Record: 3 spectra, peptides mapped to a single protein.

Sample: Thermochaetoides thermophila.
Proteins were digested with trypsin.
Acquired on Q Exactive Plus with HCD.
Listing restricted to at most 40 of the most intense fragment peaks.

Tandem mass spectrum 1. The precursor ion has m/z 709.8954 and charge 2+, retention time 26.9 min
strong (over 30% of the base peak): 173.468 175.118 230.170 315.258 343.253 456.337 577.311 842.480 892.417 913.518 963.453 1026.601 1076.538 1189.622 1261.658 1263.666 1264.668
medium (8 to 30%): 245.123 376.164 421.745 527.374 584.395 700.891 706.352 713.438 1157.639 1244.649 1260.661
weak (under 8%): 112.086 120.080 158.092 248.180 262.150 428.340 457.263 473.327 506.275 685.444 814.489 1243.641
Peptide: [+229.1629]-LLAGEEALMSR
Chance of being right: 99%
Assignments:
- imm. R-NH3, 112.086
- y1-NH3+, 158.092
- y1+, 175.118
- cleaved tag, 230.170
- y2-NH3+, 245.123
- y2+, 262.150
- a1+, 315.258
- b1+, 343.253
- y3-NH3+, 376.164
- a2+, 428.340
- b2+, 456.337
- y4+, 506.275
- b3+, 527.374
- y5+, 577.311
- b4+, 584.395
- a5+, 685.444
- prec-H2O++, 700.891
- y6+, 706.352
- b5+, 713.438
- a6+, 814.489
- b6+, 842.480
- y8+, 892.417
- b7+, 913.518
- y9+, 963.453
- b8+, 1026.601
- y10+, 1076.538
- b9+, 1157.639

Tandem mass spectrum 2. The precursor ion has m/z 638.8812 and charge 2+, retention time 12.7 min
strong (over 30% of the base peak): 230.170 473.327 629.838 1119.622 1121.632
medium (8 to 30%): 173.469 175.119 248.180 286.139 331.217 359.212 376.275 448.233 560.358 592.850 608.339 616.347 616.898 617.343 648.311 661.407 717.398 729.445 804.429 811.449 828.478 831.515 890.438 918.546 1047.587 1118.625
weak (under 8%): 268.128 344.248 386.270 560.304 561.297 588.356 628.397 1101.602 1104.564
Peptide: [+229.1629]-ESGLTSPK[+229.1629]
Chance of being right: 99%
Assignments:
- cleaved tag, 230.170
- internal-TSP-H2O, 268.128
- internal-TSP, 286.139
- a1+, 331.217
- b1+, 359.212
- y1+, 376.275
- y2+, 473.327
- y3+, 560.358
- a4+, 588.356
- b4+, 616.347
- y4+, 661.407
- b5+, 717.398
- b6+, 804.429
- y6+, 831.515
- y7+, 918.546
Further peaks fit a co-eluting peptide: [+229.1629]-RLEAELC[+57.0215]R, charge 2, m/z 638.35; its peaks: y1+ 175.119, y3+ 448.233, b3+ 628.397, y5+ 648.311, b5+ 828.478, y7+ 890.438

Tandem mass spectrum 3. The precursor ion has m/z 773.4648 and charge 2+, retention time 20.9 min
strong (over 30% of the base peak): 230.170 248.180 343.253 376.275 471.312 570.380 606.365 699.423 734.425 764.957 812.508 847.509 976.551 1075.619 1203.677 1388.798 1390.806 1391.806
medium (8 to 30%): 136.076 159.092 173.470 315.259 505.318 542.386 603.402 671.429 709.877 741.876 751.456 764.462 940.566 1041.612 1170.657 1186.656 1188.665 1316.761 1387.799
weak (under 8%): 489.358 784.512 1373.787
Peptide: [+229.1629]-LQVEIQTEK[+229.1629]
Chance of being right: 99%
Assignments:
- cleaved tag, 230.170
- a1+, 315.259
- b1+, 343.253
- y1+, 376.275
- b2+, 471.312
- y2+, 505.318
- a3+, 542.386
- b3+, 570.380
- y3+, 606.365
- a4+, 671.429
- b4+, 699.423
- y4+, 734.425
- prec-H2O++, 764.462
- prec-NH3++, 764.957
- a5+, 784.512
- b5+, 812.508
- y5+, 847.509
- b6+, 940.566
- y6+, 976.551
- b7+, 1041.612
- y7+, 1075.619
- b8+, 1170.657
- y8-NH3+, 1186.656
- y8+, 1203.677

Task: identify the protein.
Protein transport protein SEC31 (CTHT_0002660, G0RZE3, Chaetomium thermophilum).

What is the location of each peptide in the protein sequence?
LLAGEEALMSR (105-115), ESGLTSPK (477-484), LQVEIQTEK (1205-1213).

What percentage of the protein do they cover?
Residues covered: 28; residues in the protein: 1235; coverage: 2%.